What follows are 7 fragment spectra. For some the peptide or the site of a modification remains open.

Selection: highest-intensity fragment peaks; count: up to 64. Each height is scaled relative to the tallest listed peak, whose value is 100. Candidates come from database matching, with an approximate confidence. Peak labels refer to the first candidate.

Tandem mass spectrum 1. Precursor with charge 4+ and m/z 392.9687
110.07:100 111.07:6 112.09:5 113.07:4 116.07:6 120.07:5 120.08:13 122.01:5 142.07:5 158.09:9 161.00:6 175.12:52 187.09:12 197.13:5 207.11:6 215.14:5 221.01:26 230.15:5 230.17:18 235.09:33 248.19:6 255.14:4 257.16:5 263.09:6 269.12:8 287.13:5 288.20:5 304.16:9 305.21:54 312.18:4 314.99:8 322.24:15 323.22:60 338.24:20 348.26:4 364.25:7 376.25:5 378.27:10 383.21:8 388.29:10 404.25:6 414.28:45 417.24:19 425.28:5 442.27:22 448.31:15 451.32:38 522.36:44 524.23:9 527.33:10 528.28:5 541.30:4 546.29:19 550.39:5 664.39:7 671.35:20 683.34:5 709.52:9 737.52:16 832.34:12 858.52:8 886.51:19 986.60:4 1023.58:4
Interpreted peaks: 175.12 -> y1, 304.16 -> y2, 417.24 -> y3, 546.29 -> y4, 683.34 -> y5, 832.34 -> y6, 737.52 -> b1, 886.51 -> b2, 1023.58 -> b3, 158.09 -> y1-NH3, 287.13 -> y2-NH3, 528.28 -> y4-H2O, 709.52 -> a1, 858.52 -> a2, 110.07 -> H immonium, 112.09 -> R-NH3 immonium, 305.21 -> cleaved tag
Peptide matches:
1. [+304.2071]-K[+304.2071]C[+45.9877]HEIER 90%

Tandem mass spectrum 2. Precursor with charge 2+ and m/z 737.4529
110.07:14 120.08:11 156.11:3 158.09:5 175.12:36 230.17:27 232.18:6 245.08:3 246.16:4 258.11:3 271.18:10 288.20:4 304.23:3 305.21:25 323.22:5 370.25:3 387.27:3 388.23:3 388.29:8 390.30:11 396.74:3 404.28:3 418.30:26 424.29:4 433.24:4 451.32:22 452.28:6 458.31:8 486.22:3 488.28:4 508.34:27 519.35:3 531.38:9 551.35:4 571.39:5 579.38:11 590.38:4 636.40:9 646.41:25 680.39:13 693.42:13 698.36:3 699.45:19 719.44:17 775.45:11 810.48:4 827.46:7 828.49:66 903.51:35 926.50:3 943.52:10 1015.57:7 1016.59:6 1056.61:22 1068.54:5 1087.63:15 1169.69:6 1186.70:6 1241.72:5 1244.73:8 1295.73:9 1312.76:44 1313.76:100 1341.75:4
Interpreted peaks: 175.12 -> y1, 288.20 -> y2, 387.27 -> y3, 458.31 -> y4, 571.39 -> y5, 699.45 -> y6, 828.49 -> y7, 943.52 -> y8, 1056.61 -> y9, 418.30 -> b1, 531.38 -> b2, 646.41 -> b3, 775.45 -> b4, 903.51 -> b5, 1016.59 -> b6, 1087.63 -> b7, 1186.70 -> b8, 158.09 -> y1-NH3, 271.18 -> y2-NH3, 370.25 -> y3-NH3, 810.48 -> y7-H2O, 926.50 -> y8-NH3, 390.30 -> a1, 245.08 -> int(DE), 258.11 -> int(EQ), 486.22 -> int(LDEQ), 305.21 -> cleaved tag
Peptide matches:
1. [+304.2071]-LLDEQLAVLR 99%
Modified residues: a TMTpro tag on the N-terminus
Error: +1.7 ppm
Matched intensity: 47%
Cleavages seen: 9 of 9

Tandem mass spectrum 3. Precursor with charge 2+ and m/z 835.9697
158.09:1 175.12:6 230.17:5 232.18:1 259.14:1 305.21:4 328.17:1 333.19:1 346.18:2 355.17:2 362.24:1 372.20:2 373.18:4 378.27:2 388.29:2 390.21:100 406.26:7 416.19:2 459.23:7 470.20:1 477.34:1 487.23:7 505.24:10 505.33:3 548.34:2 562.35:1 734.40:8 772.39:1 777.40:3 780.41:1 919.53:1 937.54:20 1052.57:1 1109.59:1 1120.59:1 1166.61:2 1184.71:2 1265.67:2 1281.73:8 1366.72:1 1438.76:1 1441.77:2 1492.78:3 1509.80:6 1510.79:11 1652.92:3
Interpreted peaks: 175.12 -> y1, 505.24 -> y4, 937.54 -> y5, 1052.57 -> y6, 1166.61 -> y7, 505.33 -> b2, 734.40 -> b4, 158.09 -> y1-NH3, 487.23 -> y4-H2O, 919.53 -> y5-H2O, 477.34 -> a2, 305.21 -> cleaved tag
Peptide matches:
1. [+304.2071]-VTNDK[+304.2071]SNER 80%
2. [+304.2071]-TVNDK[+304.2071]SNER 15%

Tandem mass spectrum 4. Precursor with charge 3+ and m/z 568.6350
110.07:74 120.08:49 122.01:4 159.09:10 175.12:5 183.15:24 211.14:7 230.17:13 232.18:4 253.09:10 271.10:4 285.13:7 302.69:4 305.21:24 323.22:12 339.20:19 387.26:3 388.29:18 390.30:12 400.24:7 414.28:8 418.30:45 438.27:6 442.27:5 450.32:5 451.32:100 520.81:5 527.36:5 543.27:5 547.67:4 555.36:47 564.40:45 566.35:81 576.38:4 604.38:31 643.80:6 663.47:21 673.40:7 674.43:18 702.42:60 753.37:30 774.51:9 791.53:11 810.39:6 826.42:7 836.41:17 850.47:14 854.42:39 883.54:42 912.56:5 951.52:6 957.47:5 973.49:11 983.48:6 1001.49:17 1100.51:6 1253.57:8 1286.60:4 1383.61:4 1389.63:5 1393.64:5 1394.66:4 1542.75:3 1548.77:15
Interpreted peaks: 451.32 -> y1, 566.35 -> y2, 850.47 -> y4, 951.52 -> y5, 1100.51 -> y6, 1286.60 -> y7, 643.80 -> y7^2+, 418.30 -> b1, 604.38 -> b2, 753.37 -> b3, 854.42 -> b4, 1001.49 -> b5, 1253.57 -> b7, 836.41 -> b4-H2O, 983.48 -> b5-H2O, 390.30 -> a1, 576.38 -> a2, 826.42 -> a4, 973.49 -> a5, 253.09 -> int(HD), 285.13 -> int(FH), 110.07 -> H immonium, 120.08 -> F immonium, 159.09 -> W immonium, 305.21 -> cleaved tag
Peptide matches:
1. [+304.2071]-LWC[+45.9877]TFHDK[+304.2071] 90%

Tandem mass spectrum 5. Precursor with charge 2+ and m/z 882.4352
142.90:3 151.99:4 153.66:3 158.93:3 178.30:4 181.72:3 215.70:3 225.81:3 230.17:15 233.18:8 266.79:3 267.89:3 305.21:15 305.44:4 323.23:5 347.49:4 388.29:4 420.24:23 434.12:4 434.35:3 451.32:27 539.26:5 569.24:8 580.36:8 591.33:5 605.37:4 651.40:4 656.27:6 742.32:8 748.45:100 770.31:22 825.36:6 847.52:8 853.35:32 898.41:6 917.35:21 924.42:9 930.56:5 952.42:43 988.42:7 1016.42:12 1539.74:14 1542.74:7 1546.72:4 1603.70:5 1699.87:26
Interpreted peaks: 451.32 -> y1, 580.36 -> y2, 651.40 -> y3, 748.45 -> y4, 847.52 -> y5, 420.24 -> b1, 569.24 -> b2, 656.27 -> b3, 770.31 -> b4, 917.35 -> b5, 1016.42 -> b6, 930.56 -> y6-CH4SO, 853.35 -> b5-CH4SO, 952.42 -> b6-CH4SO, 742.32 -> a4, 988.42 -> a6, 305.21 -> cleaved tag
Peptide matches:
1. [+304.2071]-DC[+45.9877]SNM[+15.9949]VPAEK[+304.2071] 90%

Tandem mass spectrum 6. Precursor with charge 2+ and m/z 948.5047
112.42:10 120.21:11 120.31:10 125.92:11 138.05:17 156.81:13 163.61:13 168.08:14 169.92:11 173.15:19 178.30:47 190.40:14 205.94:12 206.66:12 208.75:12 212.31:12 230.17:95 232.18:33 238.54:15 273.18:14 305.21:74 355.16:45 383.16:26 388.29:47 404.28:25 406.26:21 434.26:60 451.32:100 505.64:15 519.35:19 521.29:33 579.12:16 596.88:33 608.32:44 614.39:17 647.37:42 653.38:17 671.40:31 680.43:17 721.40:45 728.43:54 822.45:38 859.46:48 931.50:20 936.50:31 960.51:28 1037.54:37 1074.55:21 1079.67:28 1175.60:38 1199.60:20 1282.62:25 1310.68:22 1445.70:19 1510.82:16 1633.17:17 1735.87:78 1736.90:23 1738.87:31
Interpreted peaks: 451.32 -> y1, 614.39 -> y2, 671.40 -> y3, 728.43 -> y4, 859.46 -> y5, 960.51 -> y6, 1074.55 -> y7, 1175.60 -> y8, 434.26 -> b1, 521.29 -> b2, 608.32 -> b3, 721.40 -> b4, 822.45 -> b5, 936.50 -> b6, 1037.54 -> b7, 1282.62 -> b10, 1445.70 -> b11, 406.26 -> a1, 305.21 -> cleaved tag
Peptide matches:
1. [+304.2071]-ESSLTNTMGGYK[+304.2071] 99%
Modified residues: a TMTpro tag on the N-terminus and a TMTpro tag on K12
Error: -0.4 ppm
Matched intensity: 45%
Cleavages seen: 11 of 11

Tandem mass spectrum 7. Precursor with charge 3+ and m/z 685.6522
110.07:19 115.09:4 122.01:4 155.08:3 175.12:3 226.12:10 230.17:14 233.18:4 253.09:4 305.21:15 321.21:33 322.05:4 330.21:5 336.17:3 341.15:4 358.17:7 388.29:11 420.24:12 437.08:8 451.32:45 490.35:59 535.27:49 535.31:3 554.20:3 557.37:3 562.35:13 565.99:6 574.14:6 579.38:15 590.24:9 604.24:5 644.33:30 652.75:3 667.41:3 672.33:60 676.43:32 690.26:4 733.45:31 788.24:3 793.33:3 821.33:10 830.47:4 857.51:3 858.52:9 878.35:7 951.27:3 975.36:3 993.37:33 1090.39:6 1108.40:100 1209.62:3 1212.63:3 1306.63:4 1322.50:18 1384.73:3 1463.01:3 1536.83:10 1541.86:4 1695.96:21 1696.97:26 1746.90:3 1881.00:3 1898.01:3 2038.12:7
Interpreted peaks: 451.32 -> y1, 579.38 -> y2, 676.43 -> y3, 733.45 -> y4, 420.24 -> b1, 535.27 -> b2, 672.33 -> b3, 821.33 -> b4, 878.35 -> b5, 993.37 -> b6, 1108.40 -> b7, 604.24 -> b8^2+, 1322.50 -> b9, 690.26 -> b10^2+, 562.35 -> y2-NH3, 330.21 -> y3-NH3^2+, 830.47 -> y5-H2O, 975.36 -> b6-H2O, 1090.39 -> b7-H2O, 652.75 -> b9-H2O^2+, 644.33 -> a3, 793.33 -> a4, 155.08 -> int(GP), 226.12 -> int(PQ), 253.09 -> int(DH), 322.05 -> int(C[+45.9877]GD), 437.08 -> int(C[+45.9877]GDD), 110.07 -> H immonium, 305.21 -> cleaved tag
Peptide matches:
1. [+304.2071]-DDHC[+45.9877]GDDVDGPQK[+304.2071] 90%

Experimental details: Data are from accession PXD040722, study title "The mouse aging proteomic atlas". The sample comes from Mus musculus. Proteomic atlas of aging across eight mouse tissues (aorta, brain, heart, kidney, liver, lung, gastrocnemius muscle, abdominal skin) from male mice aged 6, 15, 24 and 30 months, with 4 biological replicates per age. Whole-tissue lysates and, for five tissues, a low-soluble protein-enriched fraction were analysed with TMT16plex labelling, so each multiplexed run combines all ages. Peptides were produced with trypsin as the protease. What were the spectra measured on? Orbitrap Fusion Lumos.